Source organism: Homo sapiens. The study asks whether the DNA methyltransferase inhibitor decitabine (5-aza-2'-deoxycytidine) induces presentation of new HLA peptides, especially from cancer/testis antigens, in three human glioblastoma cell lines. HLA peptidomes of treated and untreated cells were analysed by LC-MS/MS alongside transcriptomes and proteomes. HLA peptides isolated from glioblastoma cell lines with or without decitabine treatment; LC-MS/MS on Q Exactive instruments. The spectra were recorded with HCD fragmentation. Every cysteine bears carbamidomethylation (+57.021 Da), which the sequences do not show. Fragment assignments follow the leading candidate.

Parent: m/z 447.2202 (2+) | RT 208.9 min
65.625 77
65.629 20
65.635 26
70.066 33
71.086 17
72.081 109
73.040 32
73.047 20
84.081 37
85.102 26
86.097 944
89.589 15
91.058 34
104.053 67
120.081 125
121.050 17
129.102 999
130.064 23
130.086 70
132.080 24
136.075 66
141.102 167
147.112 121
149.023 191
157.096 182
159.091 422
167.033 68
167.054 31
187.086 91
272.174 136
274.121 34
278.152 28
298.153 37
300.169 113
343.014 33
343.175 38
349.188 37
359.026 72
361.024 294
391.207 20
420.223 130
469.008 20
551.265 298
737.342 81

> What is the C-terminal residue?
Lysine, written K.

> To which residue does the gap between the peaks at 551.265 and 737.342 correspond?
Between the peaks lies a gap of 186.077, matching tryptophan (W), for which the residue mass is 186.079.

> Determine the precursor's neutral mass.
892.426 Da, found by subtracting 1.00728 from the m/z and multiplying the difference by 2.

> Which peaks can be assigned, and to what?
ion	m/z
a1	129.102
Imm-L/I	86.097
Imm-W	159.091
y5	551.265
b1	157.096
y4	420.223
y1	147.112
y6	737.342
y1-17	130.086
Imm-M	104.053
b2	343.175
y3	349.188
Imm-K-17	84.081
internal MAA	274.121
y2	278.152

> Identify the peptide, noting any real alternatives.
(carb)-LWMAAMK (firm, 99%)

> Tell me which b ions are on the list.
b1 and b2.

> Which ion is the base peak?
Assignment for m/z 129.102: a1, i.e. the first residue (L), charge 1+, minus CO.